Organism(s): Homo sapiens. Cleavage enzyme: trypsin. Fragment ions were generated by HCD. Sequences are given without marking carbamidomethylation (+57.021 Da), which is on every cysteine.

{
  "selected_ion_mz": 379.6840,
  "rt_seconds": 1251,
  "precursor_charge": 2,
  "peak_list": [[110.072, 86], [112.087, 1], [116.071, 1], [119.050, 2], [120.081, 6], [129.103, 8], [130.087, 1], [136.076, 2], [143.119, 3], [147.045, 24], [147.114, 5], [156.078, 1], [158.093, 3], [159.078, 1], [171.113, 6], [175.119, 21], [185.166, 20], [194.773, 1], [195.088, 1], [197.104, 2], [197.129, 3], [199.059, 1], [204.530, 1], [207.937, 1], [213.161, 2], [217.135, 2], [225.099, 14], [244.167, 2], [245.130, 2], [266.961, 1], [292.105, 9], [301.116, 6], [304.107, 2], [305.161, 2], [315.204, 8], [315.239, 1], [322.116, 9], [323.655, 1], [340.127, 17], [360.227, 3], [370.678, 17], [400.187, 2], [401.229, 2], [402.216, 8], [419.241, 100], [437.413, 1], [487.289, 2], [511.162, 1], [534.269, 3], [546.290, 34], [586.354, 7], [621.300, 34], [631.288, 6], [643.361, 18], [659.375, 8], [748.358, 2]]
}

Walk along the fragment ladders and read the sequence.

The precursor ion (m/z 379.6840, charge 2+) has a neutral mass of 757.353 Da.

Reading from the C-terminal end, the y series starts at water plus a proton (19.018):
y1 175.119: +156.101 = R
y3 419.241: +244.122 = possibly F + P, or L/I + M
y4 534.269: +115.028 = D
y5 621.300: +87.031 = S
Step from the final y ion to the whole peptide (MH+): 137.06 = H

The b ladder begins at 1.007 (a proton) and is read from the N-terminus:
b2 225.099: +224.092 = possibly H + S
b3 340.127: +115.028 = D
The gap from the last b ion to the whole peptide (MH+, less water) is 400.22, which corresponds to a gap, not read here

These steps get as far as HSD[244.122 Da]R, leaving the gaps open.

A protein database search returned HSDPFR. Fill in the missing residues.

- PF: calculated 244.121, observed 244.122
Calculated mass 757.351 Da; observed 757.353 Da.

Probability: 85%
Explained peaks:
110.072 imm. H
112.087 imm. R-NH3
120.081 imm. F
158.093 y1-NH3
175.119 y1
197.104 a2
217.135 int. PF-CO
225.099 b2
245.130 int. PF
305.161 y2-NH3
322.116 b3-H2O
340.127 b3
370.678 prec-H2O^2
401.229 y3-H2O
402.216 y3-NH3
419.241 y3
534.269 y4
621.300 y5